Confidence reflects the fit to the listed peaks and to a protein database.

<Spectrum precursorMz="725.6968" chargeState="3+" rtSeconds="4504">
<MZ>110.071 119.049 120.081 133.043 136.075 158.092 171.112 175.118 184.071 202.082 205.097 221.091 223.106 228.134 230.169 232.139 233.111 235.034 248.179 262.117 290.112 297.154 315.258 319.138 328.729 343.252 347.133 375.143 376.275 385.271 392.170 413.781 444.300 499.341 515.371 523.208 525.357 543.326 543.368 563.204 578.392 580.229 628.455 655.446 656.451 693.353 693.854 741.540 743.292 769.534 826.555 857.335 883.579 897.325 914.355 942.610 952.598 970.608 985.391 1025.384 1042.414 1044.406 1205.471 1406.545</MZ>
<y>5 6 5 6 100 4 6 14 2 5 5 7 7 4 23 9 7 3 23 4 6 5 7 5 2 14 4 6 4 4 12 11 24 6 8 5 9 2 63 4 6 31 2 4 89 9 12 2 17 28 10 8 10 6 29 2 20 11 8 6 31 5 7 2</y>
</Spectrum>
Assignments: 175.118 y1 | 232.139 y2 | 392.170 y3 | 523.208 y4 | 580.229 y5 | 743.292 y6 | 857.335 y7 | 914.355 y8 | 985.391 y9 | 1042.414 y10 | 1205.471 y11 | 1406.545 y14 | 343.252 b1 | 444.300 b2 | 543.368 b3 | 656.451 b4 | 769.534 b5 | 826.555 b6 | 883.579 b7 | 970.608 b8 | 158.092 y1-NH3 | 375.143 y3-NH3 | 563.204 y5-NH3 | 897.325 y8-NH3 | 1025.384 y10-NH3 | 525.357 b3-H2O | 952.598 b8-H2O | 315.258 a1 | 515.371 a3 | 628.455 a4 | 741.540 a5 | 942.610 a8 | 171.112 internal-IG | 184.071 internal-GGS-H2O | 202.082 internal-GGS | 221.091 internal-YG | 228.134 internal-IGG | 133.043 immonium C(cam) | 136.075 immonium Y | 230.169 tag ion
First choice: (tmt)-ITVIIGGSYGAGNYGMC(cam)GR
Confidence: very high, 99%
Modifications: a TMT 6/10/11-plex tag on the N-terminus and carbamidomethylation on C17 | Molecular formula: C91[13C]4H152N25[15N]O28S2 | Intensity explained: 81% | Protein's organism: Mus musculus | Residues the ladder does not order: none

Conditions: Sample species: Mus musculus. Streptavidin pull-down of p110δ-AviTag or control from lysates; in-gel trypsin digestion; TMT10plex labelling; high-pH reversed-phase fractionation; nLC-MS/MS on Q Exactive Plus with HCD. Sample details: material: CD4+ T cell blasts; extract: streptavidin affinity purification; mixed: p110δ-AviTag vs control pull-down, unstimulated vs TCR-stimulated. Protease: trypsin. Instrument and fragmentation method: Q Exactive Plus, HCD.